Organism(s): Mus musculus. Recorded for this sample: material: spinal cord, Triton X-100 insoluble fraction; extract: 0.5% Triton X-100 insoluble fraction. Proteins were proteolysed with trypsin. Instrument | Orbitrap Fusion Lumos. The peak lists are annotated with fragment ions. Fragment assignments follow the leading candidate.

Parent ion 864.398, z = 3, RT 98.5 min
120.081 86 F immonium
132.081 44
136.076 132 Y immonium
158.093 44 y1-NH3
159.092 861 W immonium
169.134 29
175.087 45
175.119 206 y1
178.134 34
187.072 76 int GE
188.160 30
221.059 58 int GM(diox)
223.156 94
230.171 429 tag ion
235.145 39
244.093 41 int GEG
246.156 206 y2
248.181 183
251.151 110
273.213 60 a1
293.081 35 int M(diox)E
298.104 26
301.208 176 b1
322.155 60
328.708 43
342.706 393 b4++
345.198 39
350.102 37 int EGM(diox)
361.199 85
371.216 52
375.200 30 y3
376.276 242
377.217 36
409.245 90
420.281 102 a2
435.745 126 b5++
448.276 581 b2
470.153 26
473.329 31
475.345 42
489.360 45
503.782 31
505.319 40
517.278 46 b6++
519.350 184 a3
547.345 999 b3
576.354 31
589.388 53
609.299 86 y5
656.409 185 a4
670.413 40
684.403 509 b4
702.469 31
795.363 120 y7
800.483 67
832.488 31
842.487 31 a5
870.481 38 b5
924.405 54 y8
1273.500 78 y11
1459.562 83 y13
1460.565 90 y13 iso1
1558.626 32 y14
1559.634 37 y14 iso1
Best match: (tmt)-AFVHWYVGEGM(diox)EEGEFSEAR - 0.90
Molecular formula: C113[13C]4H164N27[15N]O37S
Calculated mass: 2590.1637 Da
Matched intensity: 78%
Precursor neutral mass: 2590.172 Da
Residues the ladder does not order: G8-E9, G10-E12, G14-E15, F16-S17